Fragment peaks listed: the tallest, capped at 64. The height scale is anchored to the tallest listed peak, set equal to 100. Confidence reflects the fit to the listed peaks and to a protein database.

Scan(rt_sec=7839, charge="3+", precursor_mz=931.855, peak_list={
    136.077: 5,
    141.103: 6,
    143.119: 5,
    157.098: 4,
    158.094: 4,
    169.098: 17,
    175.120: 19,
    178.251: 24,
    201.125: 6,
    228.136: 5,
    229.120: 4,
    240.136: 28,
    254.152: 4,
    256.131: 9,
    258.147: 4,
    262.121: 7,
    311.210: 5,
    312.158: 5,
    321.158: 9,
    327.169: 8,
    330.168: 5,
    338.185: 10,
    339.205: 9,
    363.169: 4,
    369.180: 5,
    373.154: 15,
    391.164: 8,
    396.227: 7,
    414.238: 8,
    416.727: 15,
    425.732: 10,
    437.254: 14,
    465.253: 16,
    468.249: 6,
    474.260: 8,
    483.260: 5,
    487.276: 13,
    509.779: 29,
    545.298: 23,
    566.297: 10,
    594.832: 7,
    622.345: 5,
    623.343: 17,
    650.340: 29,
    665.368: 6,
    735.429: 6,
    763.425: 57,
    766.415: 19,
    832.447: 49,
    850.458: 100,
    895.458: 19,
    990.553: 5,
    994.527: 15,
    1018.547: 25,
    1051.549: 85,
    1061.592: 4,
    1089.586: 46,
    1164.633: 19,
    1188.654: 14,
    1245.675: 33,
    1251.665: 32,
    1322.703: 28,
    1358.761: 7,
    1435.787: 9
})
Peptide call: [TMT6plex]-AGEYLSPAAVGLLASLGVETVEVYR [firm, 99%]
PTMs: a TMT 6/10/11-plex tag on the N-terminus | Molecular formula: C124[13C]4H206N29[15N]O39 | Monoisotopic mass: 2792.5163 Da | Intensity explained: 79% | Bond coverage: 21 of 24 | Protein: Molybdopterin molybdenumtransferase (Dhaf_4098, B8FTL5) | Residues: 149-173 | Precursor neutral mass: 2792.543 Da
Peak identities:
  850.46 b6
  1051.55 y9
  763.43 b5
  832.45 b6-H2O
  1089.59 b9
  1245.68 b11
  1251.67 y11
  650.34 b4
  240.14 internal-PAA
  1322.70 y12
  1018.55 b8
  1164.63 y10
  175.12 y1
  766.42 y6
  895.46 y7
  169.10 internal-PA
  994.53 y8
  1188.65 b10
  437.25 y3
  487.28 b3
  338.19 y2
  566.30 y4
  256.13 internal-SPA
  339.21 internal-PAAV
  1435.79 y13
  321.16 y2-NH3
  327.17 internal-SPAA
  1358.76 b12
  396.23 internal-PAAVG
  141.10 internal-PA-CO
  665.37 y5
  201.13 internal-LS
  735.43 a5
  136.08 Y immonium
  312.16 internal-VET-H2O
  330.17 internal-VET
  622.35 a4
  990.55 a8
  228.14 internal-AVG
  229.12 internal-VE
  157.10 internal-VG
  1061.59 a9
  258.15 internal-SLG
  158.09 y1-NH3

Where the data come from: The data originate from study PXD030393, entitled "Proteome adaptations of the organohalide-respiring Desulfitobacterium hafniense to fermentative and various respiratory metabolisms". Sampled organism(s): Desulfitobacterium hafniense DCB-2. The sample: strain: DCB-2; material: cells; extract: OFF-Gel peptide fraction; fraction: 01. The digestion used trypsin. The peptide ions were fragmented by HCD; the mass spectrometer was Orbitrap Fusion Lumos.